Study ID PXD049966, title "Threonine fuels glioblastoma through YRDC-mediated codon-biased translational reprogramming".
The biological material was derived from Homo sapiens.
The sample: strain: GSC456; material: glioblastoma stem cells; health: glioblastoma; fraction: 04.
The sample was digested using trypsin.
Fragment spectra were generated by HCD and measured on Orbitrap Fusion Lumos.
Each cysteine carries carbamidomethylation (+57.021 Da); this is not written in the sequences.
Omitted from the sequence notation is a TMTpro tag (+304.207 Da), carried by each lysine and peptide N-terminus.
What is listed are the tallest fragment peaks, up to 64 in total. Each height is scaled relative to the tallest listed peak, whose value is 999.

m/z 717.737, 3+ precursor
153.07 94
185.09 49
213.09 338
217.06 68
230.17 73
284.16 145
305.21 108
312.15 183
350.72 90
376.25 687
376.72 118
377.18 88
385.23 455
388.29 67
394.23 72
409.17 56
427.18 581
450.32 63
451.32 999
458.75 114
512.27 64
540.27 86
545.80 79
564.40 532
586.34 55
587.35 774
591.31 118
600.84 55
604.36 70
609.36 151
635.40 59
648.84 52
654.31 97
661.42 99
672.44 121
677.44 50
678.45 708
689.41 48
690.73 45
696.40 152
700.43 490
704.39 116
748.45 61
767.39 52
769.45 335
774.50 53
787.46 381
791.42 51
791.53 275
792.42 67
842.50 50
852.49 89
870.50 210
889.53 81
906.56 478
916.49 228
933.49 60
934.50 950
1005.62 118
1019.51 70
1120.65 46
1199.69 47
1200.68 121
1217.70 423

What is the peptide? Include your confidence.
  APNISM(ox)PDVDLNLK [99%]

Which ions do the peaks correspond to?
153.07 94 ?
185.09 49 int. PD-CO
213.09 338 int. PD
217.06 68 ?
230.17 73 ?
284.16 145 ?
305.21 108 tag ion
312.15 183 int. PDV
350.72 90 ?
376.25 687 b_1
376.72 118 ?
377.18 88 ?
385.23 455 ?
388.29 67 ?
394.23 72 ?
409.17 56 ?
427.18 581 int. PDVD
450.32 63 ?
451.32 999 y_1
458.75 114 ?
512.27 64 ?
540.27 86 int. PDVDL
545.80 79 ?
564.40 532 y_2
586.34 55 ?
587.35 774 b_3
591.31 118 ?
600.84 55 y_8-NH3^2
604.36 70 ?
609.36 151 y_8^2
635.40 59 ?
648.84 52 ?
654.31 97 int. PDVDLN
661.42 99 y_3-NH3
672.44 121 a_4
677.44 50 ?
678.45 708 y_3
689.41 48 ?
690.73 45 ?
696.40 152 parent-CH4SO^3
700.43 490 b_4
704.39 116 ?
748.45 61 ?
767.39 52 ?
769.45 335 b_5-H2O
774.50 53 y_4-NH3
787.46 381 b_5
791.42 51 ?
791.53 275 y_4
792.42 67 ?
842.50 50 ?
852.49 89 ?
870.50 210 b_6-CH4SO
889.53 81 y_5-NH3
906.56 478 y_5
916.49 228 b_6-H2O
933.49 60 ?
934.50 950 b_6
1005.62 118 y_6
1019.51 70 ?
1120.65 46 y_7
1199.69 47 y_8-H2O
1200.68 121 y_8-NH3
1217.70 423 y_8

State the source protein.
Neuroblast differentiation-associated protein AHNAK (AHNAK, Q09666), residues 2450 to 2463.